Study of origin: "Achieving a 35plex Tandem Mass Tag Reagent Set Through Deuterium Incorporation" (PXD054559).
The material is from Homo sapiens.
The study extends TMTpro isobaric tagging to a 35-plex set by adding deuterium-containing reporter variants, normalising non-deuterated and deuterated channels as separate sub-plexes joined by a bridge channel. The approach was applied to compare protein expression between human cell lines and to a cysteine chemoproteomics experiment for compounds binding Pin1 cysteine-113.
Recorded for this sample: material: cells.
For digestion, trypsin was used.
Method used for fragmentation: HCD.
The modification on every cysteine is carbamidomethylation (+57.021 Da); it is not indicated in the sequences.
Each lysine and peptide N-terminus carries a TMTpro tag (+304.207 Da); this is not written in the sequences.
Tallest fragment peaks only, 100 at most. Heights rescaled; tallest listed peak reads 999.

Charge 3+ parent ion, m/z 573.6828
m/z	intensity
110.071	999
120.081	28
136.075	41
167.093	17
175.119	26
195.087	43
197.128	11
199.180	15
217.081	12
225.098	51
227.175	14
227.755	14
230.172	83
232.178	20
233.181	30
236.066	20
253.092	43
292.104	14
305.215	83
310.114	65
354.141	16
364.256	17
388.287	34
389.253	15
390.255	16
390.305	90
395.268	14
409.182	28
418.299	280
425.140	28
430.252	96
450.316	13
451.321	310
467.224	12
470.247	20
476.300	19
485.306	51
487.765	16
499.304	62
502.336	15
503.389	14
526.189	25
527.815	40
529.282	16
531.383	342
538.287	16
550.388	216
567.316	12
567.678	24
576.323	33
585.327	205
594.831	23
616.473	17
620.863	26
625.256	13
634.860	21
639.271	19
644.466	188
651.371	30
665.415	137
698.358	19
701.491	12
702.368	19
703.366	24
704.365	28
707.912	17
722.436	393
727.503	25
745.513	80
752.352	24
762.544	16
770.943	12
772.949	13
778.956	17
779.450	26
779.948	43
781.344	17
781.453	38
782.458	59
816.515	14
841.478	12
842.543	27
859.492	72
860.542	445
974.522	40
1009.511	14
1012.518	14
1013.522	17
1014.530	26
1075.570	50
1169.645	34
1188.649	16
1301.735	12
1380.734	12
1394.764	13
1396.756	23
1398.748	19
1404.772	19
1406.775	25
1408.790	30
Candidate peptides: {"ILLTDHGDVK": "secure"}
Modifications: only the fixed ones; Precursor error: +2.4 ppm; Backbone bonds with an ion: 9 of 9; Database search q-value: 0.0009; Protein: Mitogen-activated protein kinase kinase kinase kinase 5 (MAP4K5, Q9Y4K4); Location: 146-155; Organism: Homo sapiens; Neutral mass: 1718.027 Da; Peptide ends: one end was not made by the enzyme
Fragment annotation: 110.071 [immonium H] | 167.093 [internal-HG-28] | 195.087 [internal-HG] | 199.180 [internal-LL-28] | 217.081 [internal-TD] | 225.098 [internal-DH-28] | 227.175 [internal-LL] | 253.092 [internal-DH] | 305.215 [tag ion] | 310.114 [internal-DHG] | 354.141 [internal-TDH] | 390.305 [a1] | 409.182 [internal-HGDV] | 418.299 [b1] | 425.140 [internal-DHGD] | 430.252 [y5^2] | 451.321 [y1] | 467.224 [internal-LTDH] | 487.765 [y6^2] | 499.304 [b6^2] | 503.389 [a2] | 527.815 [b7^2] | 529.282 [y7-18^2] | 531.383 [b2] | 538.287 [y7^2] | 550.388 [y2] | 567.678 [p-18^3] | 576.323 [b8-18^2] | 585.327 [b8^2] | 594.831 [y8^2] | 616.473 [a3] | 634.860 [b9^2] | 644.466 [b3] | 651.371 [y9^2] | 665.415 [y3] | 722.436 [y4] | 727.503 [b4-18] | 745.513 [b4] | 841.478 [y5-18] | 859.492 [y5] | 860.542 [b5] | 974.522 [y6] | 1075.570 [y7] | 1169.645 [b8] | 1188.649 [y8] | 1301.735 [y9]